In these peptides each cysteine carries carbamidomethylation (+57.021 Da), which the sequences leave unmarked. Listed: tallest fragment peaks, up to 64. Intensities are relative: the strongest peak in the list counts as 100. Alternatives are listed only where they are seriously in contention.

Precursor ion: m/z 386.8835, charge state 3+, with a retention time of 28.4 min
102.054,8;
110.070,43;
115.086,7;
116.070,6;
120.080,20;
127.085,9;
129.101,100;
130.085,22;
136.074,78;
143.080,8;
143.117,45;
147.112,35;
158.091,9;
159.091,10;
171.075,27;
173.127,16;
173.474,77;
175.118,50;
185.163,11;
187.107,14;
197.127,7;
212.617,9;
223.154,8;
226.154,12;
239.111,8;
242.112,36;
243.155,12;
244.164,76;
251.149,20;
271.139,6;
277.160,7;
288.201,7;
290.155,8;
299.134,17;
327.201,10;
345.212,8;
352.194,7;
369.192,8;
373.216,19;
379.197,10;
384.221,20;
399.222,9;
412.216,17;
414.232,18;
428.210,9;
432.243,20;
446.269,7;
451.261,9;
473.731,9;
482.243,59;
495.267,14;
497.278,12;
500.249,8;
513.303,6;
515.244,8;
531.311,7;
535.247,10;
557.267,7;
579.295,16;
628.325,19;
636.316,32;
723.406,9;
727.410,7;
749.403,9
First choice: LKGDVDVSTPK, secure
Mods: none | Formula: C50H87N13O18 | Monoisotopic mass: 1157.6292 Da | Precursor mass error: -0.5 ppm | Matched intensity: 27% | Bond coverage: 7 of 10 | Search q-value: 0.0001 | From protein: Neuroblast differentiation-associated AHNAK isoform X1 (ROHU_014471, A0A498NSX2) | Position in protein: 830-840 | Measured neutral mass: 1157.629 Da
Interpreted peaks:
147.112 → y1
244.164 → y2
345.212 → y3
432.243 → y4
531.311 → y5
414.232 → b4
513.303 → b5
628.325 → b6
129.101 → y1-H2O
130.085 → y1-NH3
226.154 → y2-H2O
327.201 → y3-H2O

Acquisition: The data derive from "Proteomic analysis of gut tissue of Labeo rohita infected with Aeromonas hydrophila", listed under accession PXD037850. The sample was sourced from Labeo rohita. Enzyme used for proteolysis: trypsin. MS/MS on Orbitrap Fusion, fragmentation by HCD.